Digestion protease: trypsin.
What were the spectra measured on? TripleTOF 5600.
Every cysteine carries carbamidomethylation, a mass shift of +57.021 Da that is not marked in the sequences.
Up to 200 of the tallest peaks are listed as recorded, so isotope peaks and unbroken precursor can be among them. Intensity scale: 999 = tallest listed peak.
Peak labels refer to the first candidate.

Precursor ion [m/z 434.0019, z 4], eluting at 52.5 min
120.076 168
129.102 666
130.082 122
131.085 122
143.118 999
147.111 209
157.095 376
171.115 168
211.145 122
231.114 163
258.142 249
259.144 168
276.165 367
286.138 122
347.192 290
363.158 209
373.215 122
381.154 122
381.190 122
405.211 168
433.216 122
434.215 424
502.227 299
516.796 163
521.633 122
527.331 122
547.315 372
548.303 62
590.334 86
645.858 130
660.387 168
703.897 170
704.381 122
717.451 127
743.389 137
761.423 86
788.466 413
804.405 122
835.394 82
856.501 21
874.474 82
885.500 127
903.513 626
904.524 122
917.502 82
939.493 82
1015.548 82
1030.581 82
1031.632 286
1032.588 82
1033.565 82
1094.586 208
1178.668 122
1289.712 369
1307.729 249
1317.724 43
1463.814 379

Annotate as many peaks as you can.
129.102 y1-H2O; 143.118 a2; 147.111 y1; 157.095 int(VG); 171.115 b2; 258.142 y2-H2O; 286.138 int(GVE); 347.192 y3; 405.211 int(EFK); 521.633 y14 3+; 547.315 y5; 645.858 y11-NH3 2+; 660.387 y6; 703.897 y12 2+; 885.500 y8-H2O; 903.513 y8; 904.524 y8 13C; 1178.668 y10; 1289.712 y11-H2O; 1307.729 y11; 1463.814 y13

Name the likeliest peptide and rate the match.
#1 GLVGVEFKDKLLSAEK [0.99]

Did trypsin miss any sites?
2; cleavage was missed after K8 and K10.

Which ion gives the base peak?
m/z 143.118 is labelled a2, which refers to the first 2 residues (GL), charge 1+, minus CO.

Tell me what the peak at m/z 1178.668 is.
The peak at m/z 1178.668 is assigned to y10, which represents the last 10 residues (FKDKLLSAEK), charge 1+.

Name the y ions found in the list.
y1, y3, y5, y6, y8, y10, y11, y12, y13 and y14.